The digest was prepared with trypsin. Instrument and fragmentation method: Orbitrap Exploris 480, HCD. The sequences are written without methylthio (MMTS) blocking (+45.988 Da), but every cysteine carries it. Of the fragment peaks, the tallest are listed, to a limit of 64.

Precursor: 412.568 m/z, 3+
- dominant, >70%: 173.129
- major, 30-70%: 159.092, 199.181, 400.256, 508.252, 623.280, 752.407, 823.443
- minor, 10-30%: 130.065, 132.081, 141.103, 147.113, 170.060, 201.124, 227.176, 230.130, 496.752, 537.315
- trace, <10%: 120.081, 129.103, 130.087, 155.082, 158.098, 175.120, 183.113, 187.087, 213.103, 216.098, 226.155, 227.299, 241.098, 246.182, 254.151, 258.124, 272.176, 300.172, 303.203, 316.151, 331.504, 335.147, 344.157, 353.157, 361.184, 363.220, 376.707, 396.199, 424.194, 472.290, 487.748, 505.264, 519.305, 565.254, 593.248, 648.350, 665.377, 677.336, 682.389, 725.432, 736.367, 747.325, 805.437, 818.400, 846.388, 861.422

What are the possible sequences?
LLWASQHPGVK - near certain

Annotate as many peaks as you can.
129.103 y1-H2O, 130.087 y1-NH3, 147.113 y1, 155.082 int(PG), 159.092 imm W, 199.181 a2, 216.098 int(SQ), 227.176 b2, 230.130 int(WA-CO), 246.182 y2, 254.151 int(PGV), 258.124 int(WA), 272.176 int(LW-CO), 300.172 int(LW), 303.203 y3, 335.147 int(SQH-H2O), 353.157 int(SQH), 376.707 y7 2+, 400.256 y4, 424.194 int(ASQH), 496.752 y9-NH3 2+, 505.264 y9 2+, 537.315 y5, 648.350 y6-NH3, 665.377 y6, 752.407 y7, 805.437 y8-H2O, 823.443 y8

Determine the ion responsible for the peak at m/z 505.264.
The identity of the m/z 505.264 peak is y9 2+: the last 9 residues (WASQHPGVK), charge 2+.

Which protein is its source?
Acetyl-CoA carboxylase 1 (ACC1, Q38970), residues 1527 to 1537; number of other genes with the same peptide: 3.

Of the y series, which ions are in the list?
y1, y2, y3, y4, y5, y6, y7, y8 and y9.